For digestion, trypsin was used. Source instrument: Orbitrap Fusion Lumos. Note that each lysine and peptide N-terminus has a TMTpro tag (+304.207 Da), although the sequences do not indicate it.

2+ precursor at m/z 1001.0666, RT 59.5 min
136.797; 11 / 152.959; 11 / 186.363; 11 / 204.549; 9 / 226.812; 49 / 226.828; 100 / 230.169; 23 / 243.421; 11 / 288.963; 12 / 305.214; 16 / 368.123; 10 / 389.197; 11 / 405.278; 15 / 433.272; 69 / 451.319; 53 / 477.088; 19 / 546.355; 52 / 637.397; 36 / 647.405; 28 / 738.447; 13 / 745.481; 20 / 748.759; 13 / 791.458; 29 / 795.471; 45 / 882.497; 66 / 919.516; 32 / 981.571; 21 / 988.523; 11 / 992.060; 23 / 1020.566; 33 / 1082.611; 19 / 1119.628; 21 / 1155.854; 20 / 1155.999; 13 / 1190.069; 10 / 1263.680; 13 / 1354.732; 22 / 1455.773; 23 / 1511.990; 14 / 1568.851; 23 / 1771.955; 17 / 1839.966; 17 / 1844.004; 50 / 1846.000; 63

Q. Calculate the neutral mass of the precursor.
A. M = (m/z − 1.00728) × 2 = 2000.119 Da.

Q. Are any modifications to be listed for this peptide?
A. None to report.

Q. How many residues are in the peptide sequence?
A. Length: 13 residues.

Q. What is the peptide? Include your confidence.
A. QITGSQTVSGTWK - 99%

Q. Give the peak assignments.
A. 305.214 = intact tag, 405.278 = a1, 433.272 = b1, 451.319 = y1, 546.355 = b2, 637.397 = y2, 647.405 = b3, 738.447 = y3, 791.458 = b5, 795.471 = y4, 882.497 = y5, 919.516 = b6, 981.571 = y6, 992.060 = parent-H2O++, 1020.566 = b7, 1082.611 = y7, 1119.628 = b8, 1263.680 = b10, 1354.732 = y10, 1455.773 = y11, 1568.851 = y12

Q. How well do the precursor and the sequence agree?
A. The calculated value is m/z 1001.0667, and the resulting error is -0.1 ppm.